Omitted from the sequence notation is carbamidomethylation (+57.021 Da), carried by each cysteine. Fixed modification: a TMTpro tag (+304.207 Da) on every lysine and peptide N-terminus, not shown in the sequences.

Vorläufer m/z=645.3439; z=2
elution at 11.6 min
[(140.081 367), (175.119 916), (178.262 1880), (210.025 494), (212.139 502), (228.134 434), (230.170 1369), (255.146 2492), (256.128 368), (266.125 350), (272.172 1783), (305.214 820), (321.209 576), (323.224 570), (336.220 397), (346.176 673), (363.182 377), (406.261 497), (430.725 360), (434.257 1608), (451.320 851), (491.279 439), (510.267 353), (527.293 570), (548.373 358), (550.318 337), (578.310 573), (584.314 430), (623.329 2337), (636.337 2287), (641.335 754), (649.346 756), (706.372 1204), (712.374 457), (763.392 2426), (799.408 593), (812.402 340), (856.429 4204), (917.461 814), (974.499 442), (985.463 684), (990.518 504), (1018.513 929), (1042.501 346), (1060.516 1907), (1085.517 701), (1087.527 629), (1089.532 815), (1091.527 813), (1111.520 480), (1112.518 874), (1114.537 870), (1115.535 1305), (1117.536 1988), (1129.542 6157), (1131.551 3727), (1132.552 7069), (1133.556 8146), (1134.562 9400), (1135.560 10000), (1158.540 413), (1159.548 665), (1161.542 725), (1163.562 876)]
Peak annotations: y10 at 856.429 | y2-NH3 at 255.146 | b6 at 763.392 | y7-H2O at 623.329 | prec-H2O++ at 636.337 | y2 at 272.172 | b1 at 434.257 | b5 at 706.372 | b9 at 1018.513 | y1 at 175.119 | whole tag at 305.214 | b8 at 917.461 | b4 at 649.346 | y7 at 641.335 | y9 at 799.408 | b3 at 578.310 | y5 at 527.293 | a9 at 990.518 | a1 at 406.261 | y8 at 712.374 | b2 at 491.279 | y6 at 584.314 | internal PGT at 256.128 | y5-NH3 at 510.267 | a3 at 550.318
ID: EGSAGGPGTPR
Match confidence: 0.99
Not ruled out: none
Elemental formula: C47[13C]7H89N15[15N]2O19
Explained intensity: 29%
Backbone bonds with an ion: 9 of 10
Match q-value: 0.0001
Protein match: Smoothelin (Smtn, Q921U8)
Position in protein: 780-790
Stretches of unproven order: P7-G8

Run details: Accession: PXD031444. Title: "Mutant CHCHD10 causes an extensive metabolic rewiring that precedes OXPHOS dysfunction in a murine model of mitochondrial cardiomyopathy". The sample is from Mus musculus. Conditions of this sample: material: heart. Protease used: trypsin. Mass spectrometer Orbitrap Fusion Lumos, fragmentation HCD.